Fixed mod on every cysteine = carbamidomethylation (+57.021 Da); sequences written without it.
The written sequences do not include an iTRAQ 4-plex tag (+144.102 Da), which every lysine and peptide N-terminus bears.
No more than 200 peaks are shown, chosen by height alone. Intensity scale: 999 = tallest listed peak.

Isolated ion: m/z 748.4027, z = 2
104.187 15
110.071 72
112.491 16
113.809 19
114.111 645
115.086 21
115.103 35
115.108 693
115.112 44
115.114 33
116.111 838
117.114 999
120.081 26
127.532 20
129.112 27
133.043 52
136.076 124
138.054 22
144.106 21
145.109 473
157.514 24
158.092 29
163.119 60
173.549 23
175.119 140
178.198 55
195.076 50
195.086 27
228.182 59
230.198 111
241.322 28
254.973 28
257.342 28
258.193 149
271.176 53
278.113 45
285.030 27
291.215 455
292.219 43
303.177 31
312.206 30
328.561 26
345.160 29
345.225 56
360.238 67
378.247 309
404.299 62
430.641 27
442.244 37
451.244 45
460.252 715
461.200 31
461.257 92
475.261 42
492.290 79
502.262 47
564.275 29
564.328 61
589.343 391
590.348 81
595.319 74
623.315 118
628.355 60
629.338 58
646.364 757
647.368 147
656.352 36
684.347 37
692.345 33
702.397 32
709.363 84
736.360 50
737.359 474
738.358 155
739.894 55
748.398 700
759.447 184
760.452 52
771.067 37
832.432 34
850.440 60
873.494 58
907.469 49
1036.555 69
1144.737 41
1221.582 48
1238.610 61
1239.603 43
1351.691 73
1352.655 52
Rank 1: LSDYNIGPNSK
Match confidence: almost certain, 99%
Alternative assignments: none in contention
Calculated monoisotopic mass: 1494.7922 Da
Precursor error: -0.9 ppm
Matched intensity: 85%
Backbone bonds with an ion: 10 of 10
Measured neutral mass: 1494.791 Da
Peak assignments:
114.111  reporter
115.103  reporter
115.108  reporter
115.112  reporter
115.114  reporter
116.111  reporter
117.114  reporter
136.076  imm. Y
145.109  cleaved tag
230.198  a1
258.193  b1
278.113  internal YN
291.215  y1
292.219  y1 13C
345.225  b2
360.238  y2-H2O
378.247  y2
442.244  b3-H2O
460.252  b3
461.257  b3 13C
475.261  y3-NH3
492.290  y3
589.343  y4
590.348  y4 13C
595.319  a4
623.315  b4
628.355  y5-H2O
629.338  y5-NH3
646.364  y5
647.368  y5 13C
709.363  a5
737.359  b5
738.358  b5 13C
739.894  precursor-NH3 2+
748.398  precursor 2+
759.447  y6
760.452  y6 13C
832.432  b6-H2O
850.440  b6
873.494  y7
907.469  b7
1036.555  y8
1221.582  y10-NH3
1238.610  y10
1239.603  y10 13C

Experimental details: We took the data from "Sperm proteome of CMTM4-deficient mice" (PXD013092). Species: Mus musculus. Conditions of this sample: material: sperm; itraq mix: Cmtm4 knockout and wild type. The proteins underwent trypsin digestion. Instrument: Q Exactive.